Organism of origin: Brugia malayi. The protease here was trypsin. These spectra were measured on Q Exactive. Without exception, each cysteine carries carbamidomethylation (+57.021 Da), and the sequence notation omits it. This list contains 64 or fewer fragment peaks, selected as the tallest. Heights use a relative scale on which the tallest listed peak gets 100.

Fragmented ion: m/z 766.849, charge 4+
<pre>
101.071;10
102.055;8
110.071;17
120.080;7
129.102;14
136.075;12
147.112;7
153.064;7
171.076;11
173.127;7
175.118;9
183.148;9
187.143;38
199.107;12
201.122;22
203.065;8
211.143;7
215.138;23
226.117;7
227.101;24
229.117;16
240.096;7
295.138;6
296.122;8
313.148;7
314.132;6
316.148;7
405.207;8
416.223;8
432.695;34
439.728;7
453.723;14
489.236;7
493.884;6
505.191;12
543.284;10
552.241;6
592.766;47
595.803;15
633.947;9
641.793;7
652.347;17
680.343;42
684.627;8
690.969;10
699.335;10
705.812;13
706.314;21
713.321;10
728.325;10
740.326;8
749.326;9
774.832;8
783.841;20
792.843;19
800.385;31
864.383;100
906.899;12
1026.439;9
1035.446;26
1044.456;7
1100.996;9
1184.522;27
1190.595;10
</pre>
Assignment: IRDSAHPEYDPESSIDSSTIPSQM[+15.9949]GSNK
Conf.: high, 99%
Alternatives: none
Modified residues: oxidation on M24; Elemental formula: C126H198N36O51S; Calculated monoisotopic mass: 3063.3727 Da; Protein match: BMA-UNC-87, isoform b (Bma-unc-87, A0A5S6PJF5); Position in protein: 223-250; Neutral mass: 3063.367 Da; Order taken from the database: I1-A5, P7-E8, Y9-D10, P11-E12, I15-D16, S18-T19, P21-Q23, G25-N27
Fragment annotation:
101.07 imm(Q)
102.06 imm(E)
110.07 imm(H)
129.10 y1-H2O
136.08 imm(Y)
147.11 y1
173.13 int(SI-CO)
183.15 int(IP-CO)
187.14 int(TI-CO)
199.11 int(PE-CO)
201.12 int(SI)
203.07 int(DS)
211.14 int(IP)
215.14 int(TI)
227.10 int(PE)
229.12 int(ID)
295.14 int(PSQ-H2O)
296.12 int(PES-H2O)
313.15 int(PSQ)
314.13 int(PES)
316.15 int(SID)
405.21 y4
432.70 y8^2
453.72 b8^2
489.24 y9^2
505.19 int(PEYD)
543.28 b5
552.24 y5
592.77 b10^2
633.95 b17^3
652.35 a6
680.34 b6
705.81 b12^2
706.31 b12^2 M+1
740.33 b13-H2O^2
749.33 b13^2
783.84 b14-H2O^2
792.84 b14^2
800.39 y8-CH4SO
864.38 y8
906.90 b16^2
1035.45 b19-H2O^2
1044.46 b19^2
1101.00 b20^2
1184.52 b10